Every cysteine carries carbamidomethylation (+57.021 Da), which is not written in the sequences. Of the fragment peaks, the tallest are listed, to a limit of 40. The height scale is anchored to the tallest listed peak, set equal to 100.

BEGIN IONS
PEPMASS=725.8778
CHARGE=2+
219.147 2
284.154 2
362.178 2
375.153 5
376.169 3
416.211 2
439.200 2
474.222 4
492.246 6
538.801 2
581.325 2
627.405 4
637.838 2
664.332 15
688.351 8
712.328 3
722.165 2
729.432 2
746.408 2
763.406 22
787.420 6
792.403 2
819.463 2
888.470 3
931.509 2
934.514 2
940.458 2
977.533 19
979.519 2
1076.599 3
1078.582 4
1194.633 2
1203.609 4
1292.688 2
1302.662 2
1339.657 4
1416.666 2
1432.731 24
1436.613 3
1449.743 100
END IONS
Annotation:
492.246: y4
664.332: y6 +TA
763.406: y7 +V
977.533: y8 +K[hydroxyisobutyryl]
1076.599: y9 +V
538.801: y9²⁺
1292.688: y11 +TD
375.153: b4
474.222: b5 +V
688.351: b6 +K[hydroxyisobutyryl]
787.420: b7 +V
888.470: b8 +T
637.838: y11-H2O²⁺
Proposed peptide: SATDVK[hydroxyisobutyryl]VTADMVK
Conf.: good
Mods: hydroxyisobutyrylation on K6
Calculated mass: 1449.7385 Da
Cleavages seen: 7 of 12
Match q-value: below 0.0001
Order not fixed by the main ion series: S1-A2, T3-D4, D10-K13

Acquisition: This sample is of Mus musculus origin. The sample: material: kidney. Protease used: trypsin. Instrument of acquisition: timsTOF Pro. Fragments with a clear isotope pattern were recalculated as singly charged ions.